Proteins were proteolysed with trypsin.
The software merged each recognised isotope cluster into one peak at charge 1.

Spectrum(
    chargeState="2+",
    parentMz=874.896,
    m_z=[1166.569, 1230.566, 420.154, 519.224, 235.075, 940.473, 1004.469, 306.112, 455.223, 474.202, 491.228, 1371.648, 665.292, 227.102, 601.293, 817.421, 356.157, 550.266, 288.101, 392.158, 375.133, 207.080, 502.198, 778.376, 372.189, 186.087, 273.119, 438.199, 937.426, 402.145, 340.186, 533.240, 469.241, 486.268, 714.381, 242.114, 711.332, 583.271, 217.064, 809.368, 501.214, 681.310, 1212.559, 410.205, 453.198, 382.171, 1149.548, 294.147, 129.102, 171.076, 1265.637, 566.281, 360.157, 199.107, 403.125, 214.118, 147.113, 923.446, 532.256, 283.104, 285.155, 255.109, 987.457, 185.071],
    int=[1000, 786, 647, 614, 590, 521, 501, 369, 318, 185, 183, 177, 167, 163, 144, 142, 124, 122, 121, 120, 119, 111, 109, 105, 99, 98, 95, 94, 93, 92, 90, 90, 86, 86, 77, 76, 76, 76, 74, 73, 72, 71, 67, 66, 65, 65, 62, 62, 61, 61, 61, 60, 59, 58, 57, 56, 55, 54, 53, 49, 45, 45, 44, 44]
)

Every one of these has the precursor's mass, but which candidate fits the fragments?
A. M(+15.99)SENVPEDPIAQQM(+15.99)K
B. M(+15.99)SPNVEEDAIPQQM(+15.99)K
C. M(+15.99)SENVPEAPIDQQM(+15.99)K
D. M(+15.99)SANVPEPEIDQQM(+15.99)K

Answer: D

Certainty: 0.99
Labelled peaks:
* 129.102 = y1-H2O
* 147.113 = y1
* 171.076 = b2-CH4SO
* 186.087 = internal AN
* 199.107 = internal PE-CO
* 207.080 = a2
* 214.118 = internal NV
* 217.064 = b2-H2O
* 227.102 = internal PE
* 235.075 = b2
* 242.114 = b3-CH4SO
* 255.109 = internal SAN-H2O
* 273.119 = internal SAN
* 285.155 = internal ANV
* 288.101 = b3-H2O
* 294.147 = y2
* 306.112 = b3
* 340.186 = internal PEI
* 356.157 = b4-CH4SO
* 372.189 = internal SANV
* 392.158 = a4
* 402.145 = b4-H2O
* 403.125 = b4-NH3
* 420.154 = b4
* 453.198 = internal PEPE
* 455.223 = b5-CH4SO
* 486.268 = y4-CH4SO
* 491.228 = a5
* 501.214 = b5-H2O
* 502.198 = b5-NH3
* 519.224 = b5
* 532.256 = y4-H2O
* 533.240 = y4-NH3
* 550.266 = y4
* 566.281 = internal PEPEI
* 583.271 = internal PEIDQ
* 601.293 = y5-CH4SO
* 665.292 = y5
* 681.310 = internal PEPEID
* 711.332 = internal PEIDQQ
* 714.381 = y6-CH4SO
* 778.376 = y6
* 940.473 = y8-CH4SO
* 1004.469 = y8
* 1166.569 = y10-CH4SO
* 1212.559 = y10-H2O
* 1230.566 = y10
* 1265.637 = y11-CH4SO